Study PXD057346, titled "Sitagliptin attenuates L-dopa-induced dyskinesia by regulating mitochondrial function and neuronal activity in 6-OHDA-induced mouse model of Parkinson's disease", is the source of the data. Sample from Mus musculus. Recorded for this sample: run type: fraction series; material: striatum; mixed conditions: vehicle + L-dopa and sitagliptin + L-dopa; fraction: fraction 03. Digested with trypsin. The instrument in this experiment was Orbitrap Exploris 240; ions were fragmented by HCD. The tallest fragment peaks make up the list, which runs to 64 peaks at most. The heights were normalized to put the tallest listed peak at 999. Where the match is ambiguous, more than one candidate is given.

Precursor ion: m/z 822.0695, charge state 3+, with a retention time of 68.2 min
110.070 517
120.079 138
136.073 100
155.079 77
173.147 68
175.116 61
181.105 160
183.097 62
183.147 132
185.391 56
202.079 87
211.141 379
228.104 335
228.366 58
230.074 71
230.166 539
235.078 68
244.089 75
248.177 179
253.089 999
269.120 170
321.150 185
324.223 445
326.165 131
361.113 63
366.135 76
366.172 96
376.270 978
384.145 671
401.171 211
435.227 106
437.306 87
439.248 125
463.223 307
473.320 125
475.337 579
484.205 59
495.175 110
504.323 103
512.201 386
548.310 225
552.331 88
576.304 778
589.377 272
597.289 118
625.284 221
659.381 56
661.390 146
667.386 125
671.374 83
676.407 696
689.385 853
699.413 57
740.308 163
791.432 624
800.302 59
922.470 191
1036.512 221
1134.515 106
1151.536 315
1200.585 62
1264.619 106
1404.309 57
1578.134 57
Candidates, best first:
1. HDPLLIPGNDQIDNMDSNVK[+229.1629] (99%)
Formula: C102[13C]4H171N28[15N]O36S | Precursor mass error: -16.2 ppm | Share of listed intensity explained: 80% | Cleavages seen: 13 of 19 | Protein: Calcium-activated potassium channel subunit alpha-1 (Kcnma1, Q08460) | Organism: Mus musculus | Observed mass: 2463.187 Da | Stretches of unproven order: H1-D2, P3-L4, P7-Q11
Fragment ions:
* 110.070 = Imm-H
* 155.079 = int(PG)
* 183.147 = int(PL-CO)
* 202.079 = int(SN)
* 211.141 = int(PL)
* 230.074 = int(ND)
* 230.166 = intact tag
* 235.078 = b2-H2O
* 244.089 = int(DQ)
* 253.089 = b2
* 269.120 = int(PGN)
* 324.223 = int(PLL)
* 326.165 = int(DPL)
* 361.113 = int(DNM)
* 376.270 = y1
* 384.145 = int(PGND)
* 435.227 = a4
* 437.306 = int(PLLI)
* 439.248 = int(DPLL)
* 463.223 = b4
* 475.337 = y2
* 512.201 = int(PGNDQ)
* 548.310 = a5
* 576.304 = b5
* 589.377 = y3
* 625.284 = int(PGNDQI)
* 659.381 = y4-NH3
* 661.390 = a6
* 671.374 = b6-H2O
* 676.407 = y4
* 689.385 = b6
* 791.432 = y5
* 922.470 = y6
* 1036.512 = y7
* 1134.515 = y8-NH3
* 1151.536 = y8
* 1200.585 = b11
* 1264.619 = y9